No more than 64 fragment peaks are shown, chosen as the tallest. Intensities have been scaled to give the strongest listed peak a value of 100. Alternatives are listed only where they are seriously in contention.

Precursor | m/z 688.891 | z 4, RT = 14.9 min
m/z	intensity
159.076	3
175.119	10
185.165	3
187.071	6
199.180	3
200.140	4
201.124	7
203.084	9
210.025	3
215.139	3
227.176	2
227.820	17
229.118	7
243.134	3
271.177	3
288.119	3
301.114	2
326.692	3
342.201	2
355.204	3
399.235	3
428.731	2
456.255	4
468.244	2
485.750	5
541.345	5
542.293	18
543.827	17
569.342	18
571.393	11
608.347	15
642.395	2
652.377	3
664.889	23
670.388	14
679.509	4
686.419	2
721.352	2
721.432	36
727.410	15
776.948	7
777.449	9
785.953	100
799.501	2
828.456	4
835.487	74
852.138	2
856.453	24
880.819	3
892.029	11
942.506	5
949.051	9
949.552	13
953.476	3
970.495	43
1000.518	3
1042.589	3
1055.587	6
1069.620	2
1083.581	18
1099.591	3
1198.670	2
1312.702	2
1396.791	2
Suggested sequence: RLEGLTGENLVELLEMRLDALVLR 99%
Elemental formula: C120H210N34O37S | Theoretical neutral mass: 2751.5317 Da | Matched intensity: 90% | Bonds covered: 18 of 23 | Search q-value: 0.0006 | Residues the ladder does not order: R1-L2, M16-R17, A20-L23
Fragment annotation: 175.119 = y_1, 571.393 = y_5, 686.419 = y_6, 799.501 = y_7, 543.827 = y_9²⁺, 608.347 = y_10²⁺, 664.889 = y_11²⁺, 721.432 = y_12²⁺, 785.953 = y_13²⁺, 835.487 = y_14²⁺, 892.029 = y_15²⁺, 949.051 = y_16²⁺, 828.456 = y_22³⁺, 399.235 = b_3, 456.255 = b_4, 569.342 = b_5, 670.388 = b_6, 727.410 = b_7, 856.453 = b_8, 428.731 = b_8²⁺, 970.495 = b_9, 485.750 = b_9²⁺, 1083.581 = b_10, 542.293 = b_10²⁺, 271.177 = y_2-NH3, 1069.620 = y_9-NH3, 1198.670 = y_10-NH3, 776.948 = y_13-H2O²⁺, 652.377 = b_6-H2O, 326.692 = b_6-H2O²⁺, 355.204 = b_7-H2O²⁺, 953.476 = b_9-NH3, 541.345 = a_5, 642.395 = a_6, 942.506 = a_9, 1055.587 = a_10, 159.076 = internal TG, 187.071 = internal EG, 199.180 = internal LL-CO, 201.124 = internal VE-CO, 215.139 = internal LT, 227.176 = internal LL, 229.118 = internal VE, 243.134 = internal LE, 288.119 = internal TGE, 301.114 = internal GEN, 342.201 = internal LVE, 777.449 = y_13-H2O²⁺+i, 949.552 = y_16²⁺+i

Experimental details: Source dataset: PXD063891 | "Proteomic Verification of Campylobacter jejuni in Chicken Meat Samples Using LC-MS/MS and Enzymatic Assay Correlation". The sample: material: bacterial colonies isolated from retail chicken meat; medium: selective agar, microaerobic, 37 °C; extract: whole-cell lysate, in-gel trypsin digest. Proteolytic enzyme: trypsin. Measured on Orbitrap Exploris 240.